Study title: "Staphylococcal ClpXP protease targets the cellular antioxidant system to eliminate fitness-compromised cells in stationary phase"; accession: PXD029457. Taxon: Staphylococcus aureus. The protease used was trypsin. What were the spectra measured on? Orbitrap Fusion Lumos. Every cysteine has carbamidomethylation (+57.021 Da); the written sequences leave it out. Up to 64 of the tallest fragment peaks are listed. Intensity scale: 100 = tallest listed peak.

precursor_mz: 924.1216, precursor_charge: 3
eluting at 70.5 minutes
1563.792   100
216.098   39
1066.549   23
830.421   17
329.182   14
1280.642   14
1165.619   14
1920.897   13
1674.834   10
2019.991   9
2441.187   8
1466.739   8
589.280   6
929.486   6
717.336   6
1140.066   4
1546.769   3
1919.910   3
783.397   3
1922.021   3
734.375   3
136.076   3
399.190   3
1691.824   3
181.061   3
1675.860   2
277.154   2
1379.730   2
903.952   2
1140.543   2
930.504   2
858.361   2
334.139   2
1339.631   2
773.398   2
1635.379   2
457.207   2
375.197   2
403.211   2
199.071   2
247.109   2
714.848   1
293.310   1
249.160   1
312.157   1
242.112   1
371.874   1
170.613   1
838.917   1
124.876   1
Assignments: 136.076 is immonium Y, 199.071 is b2-NH3+, 216.098 is b2+, 247.109 is y2+, 249.160 is int(IY-CO), 277.154 is int(IY), 312.157 is b3-NH3+, 329.182 is b3+, 399.190 is int(PSVD), 403.211 is y3+, 457.207 is int(VDNQ), 589.280 is y5+, 717.336 is y6+, 773.398 is y14-H2O++, 830.421 is y7+, 929.486 is y8+, 1066.549 is y9+, 1140.066 is y21++, 1165.619 is y10+, 1280.642 is y11+, 1379.730 is y12+, 1466.739 is y13+, 1546.769 is y14-NH3+, 1563.792 is y14+, 1674.834 is y15-NH3+, 1920.897 is y17+, 2019.991 is y18+
Candidate peptides:
- SQIYSTAVDNQPSVDVHVLQGERPM (firm)
Modifications: none
Molecular formula: C118H188N34O41S
Calculated mass: 2769.3392 Da
Intensity explained: 86%
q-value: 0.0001
Cleavage: one end was not made by the enzyme
Stretches of unproven order: S1-Q2, S5-A7, D9-Q11, G21-E22, P24-M25